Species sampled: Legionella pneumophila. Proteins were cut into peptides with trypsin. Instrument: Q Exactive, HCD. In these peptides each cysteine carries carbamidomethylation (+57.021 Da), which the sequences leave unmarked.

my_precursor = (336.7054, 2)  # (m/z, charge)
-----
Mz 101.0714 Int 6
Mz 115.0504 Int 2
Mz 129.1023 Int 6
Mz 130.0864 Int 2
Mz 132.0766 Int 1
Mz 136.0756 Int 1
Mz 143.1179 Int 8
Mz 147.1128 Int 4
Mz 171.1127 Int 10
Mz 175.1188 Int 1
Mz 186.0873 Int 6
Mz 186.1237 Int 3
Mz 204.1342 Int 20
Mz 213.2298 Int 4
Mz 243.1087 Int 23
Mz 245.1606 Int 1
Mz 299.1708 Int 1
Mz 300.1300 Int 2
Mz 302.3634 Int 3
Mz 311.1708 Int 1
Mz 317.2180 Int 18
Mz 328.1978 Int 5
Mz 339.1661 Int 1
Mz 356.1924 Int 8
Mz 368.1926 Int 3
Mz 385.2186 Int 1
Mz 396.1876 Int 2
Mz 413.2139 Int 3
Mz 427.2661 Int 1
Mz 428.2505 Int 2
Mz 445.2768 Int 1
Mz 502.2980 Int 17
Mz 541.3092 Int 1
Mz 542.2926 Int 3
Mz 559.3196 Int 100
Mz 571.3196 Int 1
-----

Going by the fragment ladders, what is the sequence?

The neutral mass of the precursor (m/z 336.7054, 2+) is 671.396 Da.

The y ladder begins at 19.018 (water plus a proton) and is read from the C-terminus:
y1 147.1128: +128.0950 = K
y2 204.1342: +57.0214 = G
y3 317.2180: +113.0838 = L/I
y4 445.2768: +128.0588 = Q
y5 502.2980: +57.0212 = G
y6 559.3196: +57.0216 = G
Subtract the last y ion from the whole peptide (MH+): 113.08 = L/I

The b ladder begins at 1.007 (a proton) and is read from the N-terminus:
b2 171.1127: +170.1054 = a gap (could be A + V, or G + L/I, in either order)
b4 356.1924: +185.0797 = a gap (could be A + N, or G + Q, in either order)
What is left from the last b ion to MH+ less water: 298.20 = an unresolved gap

Peptide match LGGQIGK; calc. mass 671.397 Da. These steps cannot tell L from I.

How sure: 0.99
Fragment ions: 101.07 (immonium Q), 115.05 (internal-GG), 129.10 (y(1)-H2O), 130.09 (y(1)-NH3), 143.12 (a(2)), 147.11 (y(1)), 171.11 (b(2)), 186.09 (internal-GQ), 186.12 (y(2)-H2O), 204.13 (y(2)), 243.11 (internal-GGQ), 299.17 (internal-GQI), 317.22 (y(3)), 328.20 (a(4)), 339.17 (b(4)-NH3), 356.19 (b(4)), 427.27 (y(4)-H2O), 428.25 (y(4)-NH3), 445.28 (y(4)), 502.30 (y(5)), 542.29 (y(6)-NH3), 559.32 (y(6))